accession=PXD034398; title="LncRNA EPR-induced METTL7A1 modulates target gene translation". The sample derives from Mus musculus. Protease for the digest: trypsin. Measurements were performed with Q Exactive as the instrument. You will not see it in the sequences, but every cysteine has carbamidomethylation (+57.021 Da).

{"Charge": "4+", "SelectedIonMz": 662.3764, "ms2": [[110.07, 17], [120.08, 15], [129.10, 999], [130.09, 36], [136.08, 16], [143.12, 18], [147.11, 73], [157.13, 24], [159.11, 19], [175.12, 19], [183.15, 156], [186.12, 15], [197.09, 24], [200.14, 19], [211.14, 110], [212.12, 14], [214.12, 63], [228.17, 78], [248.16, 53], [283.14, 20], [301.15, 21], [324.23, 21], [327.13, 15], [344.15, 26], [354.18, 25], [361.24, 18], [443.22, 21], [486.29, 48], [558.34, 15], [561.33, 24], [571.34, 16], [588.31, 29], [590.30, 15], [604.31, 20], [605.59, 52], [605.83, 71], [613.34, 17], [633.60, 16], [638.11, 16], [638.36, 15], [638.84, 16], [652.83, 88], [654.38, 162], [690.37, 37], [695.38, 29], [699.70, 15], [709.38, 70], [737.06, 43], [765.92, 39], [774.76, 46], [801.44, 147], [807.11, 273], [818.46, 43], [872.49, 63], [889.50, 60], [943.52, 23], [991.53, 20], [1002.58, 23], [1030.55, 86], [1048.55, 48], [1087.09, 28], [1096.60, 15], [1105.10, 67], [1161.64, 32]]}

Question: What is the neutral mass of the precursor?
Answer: 2645.476 Da, where the mass equals 4 times (m/z − 1.00728).

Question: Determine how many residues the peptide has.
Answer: 23 residues.

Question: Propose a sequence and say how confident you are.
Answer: {"VKPLLNSIRHEDELLAKEAELTK": "99%"}

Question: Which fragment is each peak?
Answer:
imm(H) 110.07
y1-H2O 129.10
y1-NH3 130.09
y1 147.11
b2-NH3 211.14
b2 228.17
y2 248.16
int(PLL) 324.23
y3 361.24
y10²⁺ 558.34
y5 561.33
y21⁴⁺ 605.59
y21⁴⁺ isotope 605.83
y6 690.37
y19³⁺ 737.06
y20³⁺ 774.76
y21³⁺ 807.11
y7 818.46
y8 889.50
y17²⁺ 991.53
y9 1002.58
y18²⁺ 1048.55
y19²⁺ 1105.10
y20²⁺ 1161.64